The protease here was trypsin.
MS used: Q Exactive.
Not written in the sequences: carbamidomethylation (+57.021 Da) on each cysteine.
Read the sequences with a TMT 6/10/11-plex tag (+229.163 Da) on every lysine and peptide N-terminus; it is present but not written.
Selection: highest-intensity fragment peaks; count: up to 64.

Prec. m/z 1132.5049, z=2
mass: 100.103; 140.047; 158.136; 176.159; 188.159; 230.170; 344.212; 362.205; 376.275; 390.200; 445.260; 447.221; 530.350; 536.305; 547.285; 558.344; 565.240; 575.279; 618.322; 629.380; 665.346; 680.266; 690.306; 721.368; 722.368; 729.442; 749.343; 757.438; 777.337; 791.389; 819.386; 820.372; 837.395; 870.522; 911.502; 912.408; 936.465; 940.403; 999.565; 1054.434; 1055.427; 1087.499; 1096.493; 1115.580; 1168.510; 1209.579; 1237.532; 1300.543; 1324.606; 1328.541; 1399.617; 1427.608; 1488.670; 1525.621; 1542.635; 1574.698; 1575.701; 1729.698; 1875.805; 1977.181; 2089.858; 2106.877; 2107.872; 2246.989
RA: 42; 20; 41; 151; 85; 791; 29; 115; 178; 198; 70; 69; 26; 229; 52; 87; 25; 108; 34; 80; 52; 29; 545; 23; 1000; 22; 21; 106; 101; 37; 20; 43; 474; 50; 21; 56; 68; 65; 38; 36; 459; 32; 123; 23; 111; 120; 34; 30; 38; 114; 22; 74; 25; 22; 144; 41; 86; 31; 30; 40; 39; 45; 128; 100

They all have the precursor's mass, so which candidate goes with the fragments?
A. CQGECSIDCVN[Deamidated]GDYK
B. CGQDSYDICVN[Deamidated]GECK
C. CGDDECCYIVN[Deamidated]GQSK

Candidate B, CGQDSYDICVN[Deamidated]GECK. Matched b and y ions by option: 3 for A, 21 for B and 3 for C.

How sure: 99%
Assignments: 376.275 [y_1], 536.305 [y_2], 665.346 [y_3], 722.368 [y_4], 837.395 [y_5], 936.465 [y_6], 1096.493 [y_7], 1209.579 [y_8], 1324.606 [y_9], 1574.698 [y_11], 390.200 [b_1], 447.221 [b_2], 575.279 [b_3], 690.306 [b_4], 777.337 [b_5], 940.403 [b_6], 1055.427 [b_7], 1168.510 [b_8], 1328.541 [b_9], 1427.608 [b_10], 1542.635 [b_11], 819.386 [y_5-H2O], 820.372 [y_5-NH3], 1525.621 [b_11-NH3], 362.205 [a_1], 547.285 [a_3], 749.343 [a_5], 912.408 [a_6], 1300.543 [a_9], 1399.617 [a_10], 230.170 [intact tag]